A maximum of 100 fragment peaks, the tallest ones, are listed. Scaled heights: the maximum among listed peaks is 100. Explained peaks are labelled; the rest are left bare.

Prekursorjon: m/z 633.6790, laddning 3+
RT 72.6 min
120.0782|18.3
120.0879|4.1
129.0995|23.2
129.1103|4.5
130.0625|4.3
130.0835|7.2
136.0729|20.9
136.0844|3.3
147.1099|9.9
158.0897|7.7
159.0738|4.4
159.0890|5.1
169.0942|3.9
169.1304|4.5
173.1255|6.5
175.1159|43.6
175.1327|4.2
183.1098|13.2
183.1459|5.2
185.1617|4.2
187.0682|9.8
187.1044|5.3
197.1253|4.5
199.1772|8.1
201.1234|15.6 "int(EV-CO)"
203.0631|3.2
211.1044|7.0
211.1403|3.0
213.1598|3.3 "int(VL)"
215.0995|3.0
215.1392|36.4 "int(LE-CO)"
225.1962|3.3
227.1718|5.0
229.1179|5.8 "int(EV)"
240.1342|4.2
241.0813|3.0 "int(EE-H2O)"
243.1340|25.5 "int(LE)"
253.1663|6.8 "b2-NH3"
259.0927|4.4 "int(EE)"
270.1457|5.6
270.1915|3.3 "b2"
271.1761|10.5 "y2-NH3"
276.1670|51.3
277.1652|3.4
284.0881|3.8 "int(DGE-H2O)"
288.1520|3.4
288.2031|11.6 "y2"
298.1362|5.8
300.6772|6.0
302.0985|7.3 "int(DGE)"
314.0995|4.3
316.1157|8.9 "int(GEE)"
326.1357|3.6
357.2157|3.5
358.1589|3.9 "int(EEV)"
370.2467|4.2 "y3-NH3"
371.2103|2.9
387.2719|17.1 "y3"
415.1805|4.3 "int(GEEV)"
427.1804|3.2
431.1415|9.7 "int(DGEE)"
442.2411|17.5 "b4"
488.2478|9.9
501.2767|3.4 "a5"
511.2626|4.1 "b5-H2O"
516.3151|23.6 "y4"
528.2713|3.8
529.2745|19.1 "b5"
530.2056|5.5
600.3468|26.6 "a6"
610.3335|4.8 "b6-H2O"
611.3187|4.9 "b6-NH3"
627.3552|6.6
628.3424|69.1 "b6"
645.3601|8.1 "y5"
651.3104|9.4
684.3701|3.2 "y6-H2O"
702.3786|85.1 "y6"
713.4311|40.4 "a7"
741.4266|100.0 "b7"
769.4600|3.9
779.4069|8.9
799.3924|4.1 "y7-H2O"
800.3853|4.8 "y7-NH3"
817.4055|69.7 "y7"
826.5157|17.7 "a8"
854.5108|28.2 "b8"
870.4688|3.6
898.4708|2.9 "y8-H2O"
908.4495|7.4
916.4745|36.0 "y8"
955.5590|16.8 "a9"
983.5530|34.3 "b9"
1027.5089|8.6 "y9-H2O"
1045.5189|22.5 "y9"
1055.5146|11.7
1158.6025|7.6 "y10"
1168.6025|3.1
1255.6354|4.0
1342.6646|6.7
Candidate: IRGDSVLLEVDGEEVLR, 99%
Modified residues: none
Elemental formula: C81H139N23O29
Calculated monoisotopic mass: 1898.0109 Da
Explained intensity: 66%
Order not shown by the fragments: I1-R2, G3-D4, L16-R17

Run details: The proteins had been digested by trypsin. Acquisition details: instrument Q Exactive, fragmentation HCD.